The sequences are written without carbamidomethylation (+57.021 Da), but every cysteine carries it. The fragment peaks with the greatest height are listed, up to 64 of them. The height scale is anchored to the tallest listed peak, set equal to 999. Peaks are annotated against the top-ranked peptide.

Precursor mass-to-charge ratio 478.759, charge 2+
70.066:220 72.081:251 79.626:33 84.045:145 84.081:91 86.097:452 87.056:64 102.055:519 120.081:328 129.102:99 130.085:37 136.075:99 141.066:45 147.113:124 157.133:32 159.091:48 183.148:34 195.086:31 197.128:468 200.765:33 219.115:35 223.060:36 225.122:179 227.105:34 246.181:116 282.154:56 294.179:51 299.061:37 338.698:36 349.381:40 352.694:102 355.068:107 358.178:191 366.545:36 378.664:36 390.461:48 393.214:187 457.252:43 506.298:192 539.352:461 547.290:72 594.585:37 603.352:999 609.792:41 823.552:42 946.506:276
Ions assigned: 147.113 -> y1 +K, 246.181 -> y2 +V, 393.214 -> y3 +M(ox), 506.298 -> y4 +L, 603.352 -> y5 +P, 225.122 -> b2 +(pyro)-QL, 129.102 -> y1-H2O, 130.085 -> y1-NH3, 539.352 -> y5-CH4SO, 84.045 -> a1, 197.128 -> a2, 358.178 -> PLM(ox) internal, 70.066 -> imm. P, 72.081 -> imm. V, 84.081 -> imm. K-NH3, 86.097 -> imm. L/I, 102.055 -> imm. E
Proposed sequence: (pyro)-QLEPLM(ox)VK
Match probability: 0.99
Modified residues: cyclisation to pyroglutamate on the N-terminus and oxidation on M6
Molecular formula: C43H73N9O13S
Calculated mass: 955.5049 Da
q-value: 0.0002

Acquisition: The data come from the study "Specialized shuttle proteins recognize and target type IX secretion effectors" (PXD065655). Sample organism: Flavobacterium johnsoniae. The sample: strain: CJ1827 (streptomycin-resistant derivative of ATCC 17061); material: cell lysate; medium: Casitone Yeast Extract (CYE); extract: anti-GFP co-immunoprecipitation after DSSO cross-linking. The protein sample was treated with trypsin for digestion. Instrument of acquisition: Q Exactive Plus. These are deconvoluted peaks, so an ion of higher charge, the precursor included, can appear at its 1+ m/z.